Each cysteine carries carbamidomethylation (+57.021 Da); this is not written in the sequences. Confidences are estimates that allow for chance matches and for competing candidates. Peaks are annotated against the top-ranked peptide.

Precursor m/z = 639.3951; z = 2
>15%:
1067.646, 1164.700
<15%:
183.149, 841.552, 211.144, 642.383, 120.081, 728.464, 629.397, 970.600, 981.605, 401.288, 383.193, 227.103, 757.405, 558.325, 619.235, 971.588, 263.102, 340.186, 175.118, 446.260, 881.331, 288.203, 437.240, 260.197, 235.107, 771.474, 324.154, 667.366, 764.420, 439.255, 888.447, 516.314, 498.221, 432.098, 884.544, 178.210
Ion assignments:
ion	m/z
y1	175.12
y2	288.20
y3	401.29
y4	516.31
y5	629.40
y6	728.46
y7	841.55
y8	970.60
y9	1067.65
y10	1164.70
b2	211.14
b4	437.24
a2	183.15
internal PE	227.10
internal PPE	324.15
internal PEL	340.19
internal PELV	439.26
internal PELVLD	667.37
Assignment: LPPELVLDIIR
Assignment confidence: 0.99
Modifications: none
Molecular formula: C60H104N14O16
Mass error: +0.1 ppm
Matched intensity: 82%
Bonds covered: 10 of 10
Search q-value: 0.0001
Organism: Trichoplusia ni

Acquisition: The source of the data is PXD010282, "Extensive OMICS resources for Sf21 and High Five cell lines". The study covers Spodoptera frugiperda and Trichoplusia ni. Experimental condition: strain: High Five; material: cells; extract: tryptic peptides, high pH reversed-phase prefractionated; method: MaxQuant Andromeda peak list, HCD FTMS. The digest was prepared with trypsin. Charge deconvolution was applied to those fragments whose charge was readable.